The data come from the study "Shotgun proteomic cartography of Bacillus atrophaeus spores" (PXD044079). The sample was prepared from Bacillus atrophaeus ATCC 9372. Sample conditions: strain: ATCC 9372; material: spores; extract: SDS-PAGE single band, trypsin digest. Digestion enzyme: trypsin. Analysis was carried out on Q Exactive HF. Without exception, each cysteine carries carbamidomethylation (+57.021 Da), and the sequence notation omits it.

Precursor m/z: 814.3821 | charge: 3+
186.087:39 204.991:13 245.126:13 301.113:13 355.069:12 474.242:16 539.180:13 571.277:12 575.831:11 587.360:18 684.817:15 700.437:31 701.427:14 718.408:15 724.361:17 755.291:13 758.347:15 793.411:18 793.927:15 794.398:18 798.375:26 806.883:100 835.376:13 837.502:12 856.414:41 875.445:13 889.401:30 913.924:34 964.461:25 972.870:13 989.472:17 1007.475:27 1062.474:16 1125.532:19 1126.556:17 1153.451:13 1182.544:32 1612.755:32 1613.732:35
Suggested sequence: NADQSVDVPFWGHVNVSDQNGR
Conf.: confident
Formula: C104H153N33O36; Calculated monoisotopic mass: 2440.1156 Da; Matched intensity: 52%; Protein match: Alpha-1,4 glucan phosphorylase (BATR1942_13275, A0ABM5M046); Protein positions: 174-195; Species: Bacillus atrophaeus; Neutral mass: 2440.124 Da; Residues whose order the peaks leave open: N1-A2, Q4-V6, H13-V14, N15-D18, Q19-R22
Annotation: b(2) at 186.09 | internal-PF at 245.13 | b(3) at 301.11 | y(4) at 474.24 | y(12)(2+) at 684.82 | y(13)(2+) at 758.35 | y(14)-NH3(2+) at 798.38 | y(14)(2+) at 806.88 | y(15)(2+) at 856.41 | y(8) at 889.40 | y(16)(2+) at 913.92 | y(19)-NH3(2+) at 1062.47 | y(10) at 1125.53 | y(11) at 1182.54 | y(14) at 1612.76